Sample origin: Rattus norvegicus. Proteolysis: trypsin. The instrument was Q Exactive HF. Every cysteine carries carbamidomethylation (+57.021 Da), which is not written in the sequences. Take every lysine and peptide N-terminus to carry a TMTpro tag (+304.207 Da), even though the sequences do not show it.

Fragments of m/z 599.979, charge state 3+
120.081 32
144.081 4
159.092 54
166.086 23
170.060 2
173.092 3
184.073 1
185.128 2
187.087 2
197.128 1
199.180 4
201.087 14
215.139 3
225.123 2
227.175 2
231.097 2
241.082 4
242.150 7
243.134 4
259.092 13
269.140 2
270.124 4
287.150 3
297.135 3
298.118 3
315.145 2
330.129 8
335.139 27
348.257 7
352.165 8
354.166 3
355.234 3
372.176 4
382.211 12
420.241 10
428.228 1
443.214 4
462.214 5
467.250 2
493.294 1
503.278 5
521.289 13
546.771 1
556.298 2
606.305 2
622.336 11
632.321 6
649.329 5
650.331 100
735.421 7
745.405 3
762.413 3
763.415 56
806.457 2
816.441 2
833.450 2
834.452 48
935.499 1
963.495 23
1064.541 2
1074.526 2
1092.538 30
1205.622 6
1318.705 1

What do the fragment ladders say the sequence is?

The precursor ion at m/z 599.979 carries charge 3+, so its neutral mass is 1796.915 Da.

Beginning at a proton (1.007), read the b ions from the N-terminus:
b1 420.241: +419.234 = D with the terminal +304.21
b2 521.289: +101.048 = T
b3 650.331: +129.042 = E
b4 763.415: +113.084 = L/I
b5 834.452: +71.037 = A
b6 963.495: +129.043 = E
b7 1092.538: +129.043 = E
b8 1205.622: +113.084 = L/I
b9 1318.705: +113.083 = L/I
From the final b ion to the full peptide (MH+, water subtracted): 461.21 = a stretch of undetermined residues

Putting the steps together: DTELAEELL[461.21]. This is not a full sequence. L stands for leucine or isoleucine, which have the same mass.

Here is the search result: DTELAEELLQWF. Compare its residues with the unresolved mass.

- QWF: calculated 461.206, observed 461.21
Total: 1796.916 Da calculated, 1796.915 Da from the precursor.

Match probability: 99%
Annotation:
166.086: y1
352.165: y2
420.241: b1
521.289: b2
650.331: b3
763.415: b4
834.452: b5
963.495: b6
1092.538: b7
1205.622: b8
1318.705: b9
462.214: y3-H2O
503.278: b2-H2O
632.321: b3-H2O
745.405: b4-H2O
816.441: b5-H2O
1074.526: b7-H2O
493.294: a2
622.336: a3
735.421: a4
806.457: a5
935.499: a6
1064.541: a7
173.092: int(AE-CO)
185.128: int(LA)
199.180: int(LL-CO)
201.087: int(AE)
215.139: int(EL-CO)
225.123: int(EL-H2O)
227.175: int(LL)
231.097: int(TE)
241.082: int(EE-H2O)
242.150: int(LQ)
243.134: int(EL)
259.092: int(EE)
287.150: int(QW-CO)
315.145: int(QW)
330.129: int(AEE)
354.166: int(EEL-H2O)
355.234: int(LLQ)
372.176: int(EEL)
428.228: int(LQW)
443.214: int(ELAE)
120.081: F immonium
159.092: W immonium